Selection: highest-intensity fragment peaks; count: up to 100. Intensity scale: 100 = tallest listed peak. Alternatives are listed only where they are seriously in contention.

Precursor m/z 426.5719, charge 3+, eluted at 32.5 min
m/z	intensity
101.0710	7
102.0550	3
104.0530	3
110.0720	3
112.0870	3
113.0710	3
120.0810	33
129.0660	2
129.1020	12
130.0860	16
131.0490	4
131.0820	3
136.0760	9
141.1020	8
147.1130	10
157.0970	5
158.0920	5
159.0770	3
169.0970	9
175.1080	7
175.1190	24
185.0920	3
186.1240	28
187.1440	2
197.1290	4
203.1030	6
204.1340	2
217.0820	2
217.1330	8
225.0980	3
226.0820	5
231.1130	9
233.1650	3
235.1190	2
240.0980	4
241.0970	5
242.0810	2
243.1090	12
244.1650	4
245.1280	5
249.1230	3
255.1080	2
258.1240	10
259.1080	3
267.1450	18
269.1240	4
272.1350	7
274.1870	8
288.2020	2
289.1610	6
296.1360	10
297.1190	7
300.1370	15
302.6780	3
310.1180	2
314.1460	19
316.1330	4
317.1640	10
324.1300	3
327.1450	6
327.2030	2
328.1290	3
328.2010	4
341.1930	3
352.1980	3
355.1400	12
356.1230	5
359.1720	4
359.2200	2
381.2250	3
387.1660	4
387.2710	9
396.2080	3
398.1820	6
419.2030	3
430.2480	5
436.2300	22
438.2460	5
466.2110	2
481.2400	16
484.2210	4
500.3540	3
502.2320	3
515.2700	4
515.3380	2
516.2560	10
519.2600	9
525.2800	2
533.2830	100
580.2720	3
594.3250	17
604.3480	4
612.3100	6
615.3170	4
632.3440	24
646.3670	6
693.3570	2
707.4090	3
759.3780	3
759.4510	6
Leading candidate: TTMK(cam)IIPFNR
Chance of being right: 75%
Fragment matches:
104.0530,immonium M
112.0870,immonium R-NH3
120.0810,immonium F
158.0920,y1-NH3
175.1080,a2
175.1190,y1
185.0920,b2-H2O
203.1030,b2
217.1330,PF-CO internal
245.1280,PF internal
267.1450,y4++
272.1350,y2-NH3
289.1610,y2
316.1330,b3-H2O
317.1640,MK(cam) internal
359.1720,PFN internal
419.2030,y3-NH3
430.2480,MK(cam)I internal
436.2300,y3
502.2320,b4-NH3
515.2700,y4-H2O
516.2560,y4-NH3
519.2600,b4
533.2830,y4
604.3480,a5
615.3170,b5-NH3
632.3440,b5
646.3670,y5
759.4510,y6

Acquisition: Species in the dataset: Homo sapiens and Mycobacterium tuberculosis H37Rv. Recorded for this sample: material: exhaled breath condensate; extract: total protein, trypsin digest. Protein digestion was performed with trypsin. Instrument of acquisition: Q Exactive HF-X.